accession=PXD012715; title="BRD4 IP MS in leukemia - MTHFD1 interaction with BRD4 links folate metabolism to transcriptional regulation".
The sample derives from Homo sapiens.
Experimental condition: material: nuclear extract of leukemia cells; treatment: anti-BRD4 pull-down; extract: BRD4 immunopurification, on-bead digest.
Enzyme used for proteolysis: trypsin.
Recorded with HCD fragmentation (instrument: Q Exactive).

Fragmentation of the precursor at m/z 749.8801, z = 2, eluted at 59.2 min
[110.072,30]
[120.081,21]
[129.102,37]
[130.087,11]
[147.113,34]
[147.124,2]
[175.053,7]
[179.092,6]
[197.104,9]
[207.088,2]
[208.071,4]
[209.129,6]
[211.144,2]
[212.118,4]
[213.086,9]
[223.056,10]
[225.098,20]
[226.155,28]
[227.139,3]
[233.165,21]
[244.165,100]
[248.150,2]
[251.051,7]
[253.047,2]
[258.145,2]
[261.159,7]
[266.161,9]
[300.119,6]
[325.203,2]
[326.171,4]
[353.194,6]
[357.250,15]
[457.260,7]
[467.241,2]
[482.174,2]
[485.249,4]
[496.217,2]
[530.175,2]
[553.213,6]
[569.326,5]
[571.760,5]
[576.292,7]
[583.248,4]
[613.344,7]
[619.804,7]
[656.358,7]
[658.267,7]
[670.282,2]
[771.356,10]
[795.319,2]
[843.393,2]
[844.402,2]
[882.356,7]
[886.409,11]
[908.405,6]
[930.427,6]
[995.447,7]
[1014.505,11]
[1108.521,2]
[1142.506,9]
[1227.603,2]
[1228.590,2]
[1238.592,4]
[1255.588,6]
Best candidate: FLSHKDDSPDLPK, probability 99%
Calculated monoisotopic mass: 1497.7464 Da
Error: -0.5 ppm
Matched intensity: 80%
Species: Bos taurus
Measured neutral mass: 1497.746 Da
Peptide ends: one end was not made by the enzyme
Order not shown by the fragments: F1-L2, P9-D10
Interpreted peaks: 110.072 [Imm-H], 120.081 [Imm-F], 129.102 [y1-H2O+], 130.087 [y1-NH3+], 147.113 [y1+], 197.104 [internal-SH-CO], 207.088 [internal-SH-H2O], 211.144 [internal-LP], 213.086 [internal-PD], 225.098 [internal-SH], 226.155 [y2-H2O+], 227.139 [y2-NH3+], 233.165 [a2+], 244.165 [y2+], 261.159 [b2+], 266.161 [internal-HK], 300.119 [internal-DSP], 326.171 [internal-PDL], 353.194 [internal-SHK], 357.250 [y3+], 467.241 [b4-H2O+], 485.249 [b4+], 496.217 [internal-HKDD], 569.326 [y5+], 571.760 [b10++], 576.292 [y10++], 613.344 [b5+], 619.804 [y11++], 656.358 [y6+], 843.393 [b7+], 844.402 [b7+ isotope], 886.409 [y8+], 930.427 [b8+], 1014.505 [y9+], 1142.506 [b10+], 1227.603 [a11+], 1238.592 [y11+], 1255.588 [b11+]